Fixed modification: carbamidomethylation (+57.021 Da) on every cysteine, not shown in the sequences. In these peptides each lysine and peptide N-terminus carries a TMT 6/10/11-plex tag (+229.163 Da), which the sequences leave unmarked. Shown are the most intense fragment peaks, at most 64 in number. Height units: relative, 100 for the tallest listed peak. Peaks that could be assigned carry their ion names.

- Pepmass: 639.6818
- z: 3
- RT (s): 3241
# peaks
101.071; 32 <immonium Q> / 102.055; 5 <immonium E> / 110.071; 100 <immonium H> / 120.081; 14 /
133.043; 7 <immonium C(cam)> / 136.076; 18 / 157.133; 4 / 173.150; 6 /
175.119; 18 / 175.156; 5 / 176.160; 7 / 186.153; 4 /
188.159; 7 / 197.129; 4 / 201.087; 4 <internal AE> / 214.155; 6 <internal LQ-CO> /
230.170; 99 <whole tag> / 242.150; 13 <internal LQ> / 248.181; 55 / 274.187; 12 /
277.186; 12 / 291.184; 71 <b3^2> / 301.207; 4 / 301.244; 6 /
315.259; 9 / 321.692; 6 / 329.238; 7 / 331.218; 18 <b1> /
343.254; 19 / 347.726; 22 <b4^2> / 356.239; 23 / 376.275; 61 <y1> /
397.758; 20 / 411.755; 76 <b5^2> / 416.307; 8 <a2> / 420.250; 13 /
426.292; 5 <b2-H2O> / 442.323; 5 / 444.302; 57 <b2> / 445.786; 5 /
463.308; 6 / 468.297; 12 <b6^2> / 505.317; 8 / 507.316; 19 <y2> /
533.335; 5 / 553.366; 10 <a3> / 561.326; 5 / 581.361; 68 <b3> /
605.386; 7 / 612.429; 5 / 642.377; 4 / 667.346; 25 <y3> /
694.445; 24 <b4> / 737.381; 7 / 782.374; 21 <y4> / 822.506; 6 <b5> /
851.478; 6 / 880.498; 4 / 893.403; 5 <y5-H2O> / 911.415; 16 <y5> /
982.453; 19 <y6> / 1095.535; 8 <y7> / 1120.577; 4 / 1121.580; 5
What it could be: {"TIHLQLAEDCMK": "99%"}
Modifications: only the fixed ones | Molecular formula: C77[13C]8H143N19[15N]2O24S2 | Precursor mass error: -1.5 ppm | Protein match: Syntaxin binding protein 3 (STXBP3, I3JNS7) | Organism: Oreochromis niloticus | Observed mass: 1916.024 Da | Residues the ladder does not order: none

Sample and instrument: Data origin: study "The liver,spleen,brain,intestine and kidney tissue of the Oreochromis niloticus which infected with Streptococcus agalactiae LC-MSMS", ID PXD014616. Sample organism: Oreochromis niloticus niloticus. The sample was digested using trypsin. Fragmentation: HCD; instrument: Q Exactive.